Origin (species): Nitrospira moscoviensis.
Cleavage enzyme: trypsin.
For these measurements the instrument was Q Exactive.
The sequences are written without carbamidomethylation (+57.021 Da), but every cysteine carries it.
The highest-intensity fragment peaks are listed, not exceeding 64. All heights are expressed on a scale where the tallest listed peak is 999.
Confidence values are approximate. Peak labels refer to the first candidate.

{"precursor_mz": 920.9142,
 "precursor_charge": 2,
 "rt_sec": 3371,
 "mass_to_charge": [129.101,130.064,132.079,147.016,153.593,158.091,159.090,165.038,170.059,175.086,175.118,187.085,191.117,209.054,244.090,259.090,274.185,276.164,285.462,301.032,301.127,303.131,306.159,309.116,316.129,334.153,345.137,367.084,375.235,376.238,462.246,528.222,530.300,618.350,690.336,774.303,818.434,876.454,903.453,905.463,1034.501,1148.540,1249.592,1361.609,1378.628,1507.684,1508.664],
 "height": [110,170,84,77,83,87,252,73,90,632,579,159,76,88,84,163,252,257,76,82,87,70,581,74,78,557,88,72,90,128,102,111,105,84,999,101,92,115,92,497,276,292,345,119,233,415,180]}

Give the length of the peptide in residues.
It contains 14 residues.

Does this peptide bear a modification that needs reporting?
No.

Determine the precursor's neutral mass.
Taking the proton mass 1.00728 off the m/z and then multiplying by 2 gives 1839.814 Da.

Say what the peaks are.
y5 = 690.34 | a2 = 306.16 | y1 = 175.12 | b2 = 334.15 | y7 = 905.46 | y12 = 1507.68 | y10 = 1249.59 | y9 = 1148.54 | y8 = 1034.50 | y2 = 276.16 | immonium W = 159.09 | y11 = 1378.63 | EE internal = 259.09 | y11-NH3 = 1361.61 | y3 = 462.25 | y6 = 818.43 | ETN internal = 345.14 | y1-NH3 = 158.09 | NE internal = 244.09 | WE internal = 316.13

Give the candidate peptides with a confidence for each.
FWEETNESKPMWTR
Assignment confidence: 0.99